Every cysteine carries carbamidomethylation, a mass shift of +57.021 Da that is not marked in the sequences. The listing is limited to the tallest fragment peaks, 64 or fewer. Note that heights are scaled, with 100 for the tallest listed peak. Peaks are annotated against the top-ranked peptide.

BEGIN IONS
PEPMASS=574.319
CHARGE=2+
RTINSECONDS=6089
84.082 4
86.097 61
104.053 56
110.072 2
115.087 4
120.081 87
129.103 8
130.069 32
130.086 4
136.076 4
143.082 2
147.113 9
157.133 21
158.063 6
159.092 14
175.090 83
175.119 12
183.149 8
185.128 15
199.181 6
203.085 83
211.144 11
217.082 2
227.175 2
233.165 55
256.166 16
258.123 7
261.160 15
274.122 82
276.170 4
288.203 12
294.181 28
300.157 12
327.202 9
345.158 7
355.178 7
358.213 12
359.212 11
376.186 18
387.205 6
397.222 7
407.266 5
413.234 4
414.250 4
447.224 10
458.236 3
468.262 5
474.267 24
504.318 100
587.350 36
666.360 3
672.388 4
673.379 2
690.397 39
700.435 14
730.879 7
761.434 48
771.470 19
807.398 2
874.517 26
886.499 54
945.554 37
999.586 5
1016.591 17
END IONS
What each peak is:
y1+ 147.113
y2+ 294.181
y3+ 407.266
y4+ 504.318
y5+ 690.397
y6+ 761.434
y7+ 874.517
y8+ 945.554
y9+ 1016.591
b2+ 203.085
b3+ 274.122
b4+ 387.205
y1-H2O+ 129.103
y1-NH3+ 130.086
y2-H2O+ 276.170
a2+ 175.090
a4+ 359.212
AA-CO internal 115.087
AA internal 143.082
AL-CO internal 157.133
PI-CO internal 183.149
AL internal 185.128
PI internal 211.144
IF-CO internal 233.165
AAL internal 256.166
AW internal 258.123
IF internal 261.160
AALA internal 327.202
AWP internal 355.178
PIF internal 358.213
WPI internal 397.222
LAWP internal 468.262
immonium K-NH3 84.082
immonium L/I 86.097
immonium M 104.053
immonium F 120.081
immonium W 159.092
Peptide candidates:
1. MAALAWPIFK (confidence 0.99)
Backbone bonds with an ion: 9 of 9
Neutral mass: 1146.623 Da
Order taken from the database: none

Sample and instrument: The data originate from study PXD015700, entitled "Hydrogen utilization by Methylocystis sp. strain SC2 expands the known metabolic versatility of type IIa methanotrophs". In terms of species, the sample is from Methylocystis hydrogenophila. The sample: strain: SC2; material: cells. Peptides were produced with trypsin as the protease. The instrument was Q Exactive.